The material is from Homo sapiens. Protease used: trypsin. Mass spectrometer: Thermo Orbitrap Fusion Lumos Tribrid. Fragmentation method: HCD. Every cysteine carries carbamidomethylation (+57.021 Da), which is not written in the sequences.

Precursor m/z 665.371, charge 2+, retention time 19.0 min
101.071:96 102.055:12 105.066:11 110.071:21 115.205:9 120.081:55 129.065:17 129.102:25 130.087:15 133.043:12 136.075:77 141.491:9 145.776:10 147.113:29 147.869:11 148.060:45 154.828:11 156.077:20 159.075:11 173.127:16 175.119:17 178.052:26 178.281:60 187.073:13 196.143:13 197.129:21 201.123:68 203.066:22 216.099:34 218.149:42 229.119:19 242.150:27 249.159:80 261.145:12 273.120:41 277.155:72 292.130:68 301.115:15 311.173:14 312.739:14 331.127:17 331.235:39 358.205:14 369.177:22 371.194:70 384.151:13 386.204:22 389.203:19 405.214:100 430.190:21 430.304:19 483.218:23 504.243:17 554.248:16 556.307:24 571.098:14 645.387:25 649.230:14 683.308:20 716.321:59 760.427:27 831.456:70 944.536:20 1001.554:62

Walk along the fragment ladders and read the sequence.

At charge 2+, a precursor m/z of 665.371 gives a neutral mass of 1328.727 Da.

The y series is read from the C-terminus and starts from water plus a proton (19.018):
y1 147.113: +128.095 = K
y2 218.149: +71.036 = A
y3 331.235: +113.086 = L/I
y4 430.304: +99.069 = V
y6 645.387: +215.083 = a mass that would fit N + T, or Q + S
y7 760.427: +115.040 = D
y8 831.456: +71.029 = A
y9 944.536: +113.080 = L/I
y10 1001.554: +57.018 = G
Intact peptide (MH+) less the final y ion: 328.18 = an unassigned stretch

Beginning at a proton (1.007), read the b ions from the N-terminus:
b2 201.123: +200.116 = a mass that would fit L/I + S, or T + V
b4 386.204: +185.081 = a mass that would fit A + N, or G + Q

Joining the ladders at b 201.123 and y 1001.554: 128.06 = Q

That gives (200.116 Da)QGLAD(215.083 Da)VLAK; these steps do not settle the rest. Leu and Ile weigh the same, so both are written L.

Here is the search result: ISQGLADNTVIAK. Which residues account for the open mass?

IS weighs 200.116, for the gap of 200.116.
NT weighs 215.091, for the gap of 215.083.
Calculated mass 1328.730 Da; observed 1328.727 Da.

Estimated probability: 0.99
Annotation:
imm. Q 101.071
y1-H2O+ 129.102
y1-NH3+ 130.087
y1+ 147.113
a2+ 173.127
b2+ 201.123
y2+ 218.149
internal-GLA 242.150
internal-SQG 273.120
internal-ADN 301.115
b3-H2O+ 311.173
internal-DNT 331.127
y3+ 331.235
a4+ 358.205
b4-NH3+ 369.177
b4+ 386.204
internal-DNTV 430.190
y4+ 430.304
y11-H2O++ 556.307
y6+ 645.387
y7+ 760.427
y8+ 831.456
y9+ 944.536
y10+ 1001.554